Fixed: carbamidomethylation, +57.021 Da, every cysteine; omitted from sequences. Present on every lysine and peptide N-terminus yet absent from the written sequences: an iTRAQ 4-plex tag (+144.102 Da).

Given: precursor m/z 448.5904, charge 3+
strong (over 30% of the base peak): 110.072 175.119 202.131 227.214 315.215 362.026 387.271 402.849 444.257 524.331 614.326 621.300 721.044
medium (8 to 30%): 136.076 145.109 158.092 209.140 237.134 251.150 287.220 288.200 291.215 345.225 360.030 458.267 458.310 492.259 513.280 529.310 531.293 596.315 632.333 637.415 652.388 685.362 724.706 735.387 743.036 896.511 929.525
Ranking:
- LAEAYGHIGIR, 0.99
Mass error: +1.1 ppm
Cleavages seen: 6 of 10
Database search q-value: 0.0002
Ion assignments:
175.119	y1+
288.200	y2+
345.225	y3+
458.310	y4+
652.388	y6+
529.310	b4+
158.092	y1-NH3+
110.072	H immonium
136.076	Y immonium
145.109	tag ion
Likely interfering peptide: GIESTALHVLR, charge 3, m/z 447.26; its peaks: b2+ 315.215, y3+ 387.271, b3+ 444.257, y4+ 524.331, b4+ 531.293, b5+ 632.333, y5+ 637.415

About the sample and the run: Species of origin: Neisseria gonorrhoeae. Recorded for this sample: material: cells; medium: GC agar; time: 20 h growth; extract: whole-cell lysate, tryptic peptides; itraq channels: reference strain ATCC 49226 (114) and three cephalosporin-resistant clinical isolates (115, 116, 117). Cleavage enzyme: trypsin. The peptides were measured on Q Exactive.